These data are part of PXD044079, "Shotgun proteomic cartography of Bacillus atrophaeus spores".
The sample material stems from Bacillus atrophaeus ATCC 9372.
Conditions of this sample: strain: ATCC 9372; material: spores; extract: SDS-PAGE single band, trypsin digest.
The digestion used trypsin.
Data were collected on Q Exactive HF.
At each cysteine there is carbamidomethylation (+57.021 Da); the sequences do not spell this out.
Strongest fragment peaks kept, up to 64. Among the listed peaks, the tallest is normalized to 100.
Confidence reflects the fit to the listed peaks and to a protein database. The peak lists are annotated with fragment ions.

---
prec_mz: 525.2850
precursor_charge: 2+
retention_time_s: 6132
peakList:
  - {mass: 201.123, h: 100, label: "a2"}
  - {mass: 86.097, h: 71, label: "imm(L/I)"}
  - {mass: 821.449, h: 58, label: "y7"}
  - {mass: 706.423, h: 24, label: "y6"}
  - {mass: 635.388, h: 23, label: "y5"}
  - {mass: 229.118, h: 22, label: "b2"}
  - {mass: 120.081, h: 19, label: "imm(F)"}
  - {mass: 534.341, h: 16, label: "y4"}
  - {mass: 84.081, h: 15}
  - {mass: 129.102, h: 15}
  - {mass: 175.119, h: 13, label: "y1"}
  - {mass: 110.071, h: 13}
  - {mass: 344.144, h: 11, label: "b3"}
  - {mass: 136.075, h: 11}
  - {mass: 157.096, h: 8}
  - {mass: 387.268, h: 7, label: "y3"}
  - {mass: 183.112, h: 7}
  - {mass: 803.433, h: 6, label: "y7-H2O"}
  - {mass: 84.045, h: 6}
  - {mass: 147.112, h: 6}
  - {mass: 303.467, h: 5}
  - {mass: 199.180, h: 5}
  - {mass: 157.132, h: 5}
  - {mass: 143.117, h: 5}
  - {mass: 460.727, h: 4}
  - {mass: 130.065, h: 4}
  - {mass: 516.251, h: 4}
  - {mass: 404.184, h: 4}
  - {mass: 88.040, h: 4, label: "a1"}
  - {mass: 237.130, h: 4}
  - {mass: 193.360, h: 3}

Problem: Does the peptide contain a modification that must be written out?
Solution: No, none.

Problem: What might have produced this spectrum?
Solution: DLDATFVIR [very high, 99%]